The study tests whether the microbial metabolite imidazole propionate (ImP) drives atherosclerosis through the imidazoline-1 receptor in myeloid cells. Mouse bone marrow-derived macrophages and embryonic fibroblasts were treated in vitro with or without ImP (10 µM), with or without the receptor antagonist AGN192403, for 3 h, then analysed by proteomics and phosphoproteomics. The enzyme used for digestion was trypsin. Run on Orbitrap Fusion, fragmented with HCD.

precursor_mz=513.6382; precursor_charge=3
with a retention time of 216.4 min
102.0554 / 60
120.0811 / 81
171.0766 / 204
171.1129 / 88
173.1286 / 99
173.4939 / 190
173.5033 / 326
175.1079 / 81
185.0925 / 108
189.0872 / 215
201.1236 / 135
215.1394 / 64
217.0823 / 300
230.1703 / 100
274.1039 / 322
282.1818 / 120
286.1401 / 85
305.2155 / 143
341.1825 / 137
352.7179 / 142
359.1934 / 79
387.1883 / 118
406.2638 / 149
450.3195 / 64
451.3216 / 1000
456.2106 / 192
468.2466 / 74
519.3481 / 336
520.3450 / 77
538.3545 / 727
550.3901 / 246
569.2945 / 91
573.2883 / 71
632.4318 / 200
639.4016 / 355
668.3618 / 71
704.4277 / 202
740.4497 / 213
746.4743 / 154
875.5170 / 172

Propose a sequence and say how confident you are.
TDGLVSLLTTSK(tmtpro) (99%)

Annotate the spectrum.
y1 = 451.3216, y2 = 538.3545, y3 = 639.4016, y4 = 740.4497, b2 = 217.0823, b3 = 274.1039, b4 = 387.1883, b6 = 573.2883, y2-H2O = 520.3450, b5-H2O = 468.2466, b7-H2O = 668.3618, a2 = 189.0872, a4 = 359.1934, internal-GL = 171.1129, internal-SL-CO = 173.1286, internal-SL = 201.1236, internal-LT = 215.1394, internal-DGL = 286.1401, whole tag = 305.2155

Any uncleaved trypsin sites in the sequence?
No site was missed.

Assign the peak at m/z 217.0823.
m/z 217.0823 = b2; the first 2 residues (TD), charge 1+.

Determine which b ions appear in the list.
b2, b3, b4 and b6.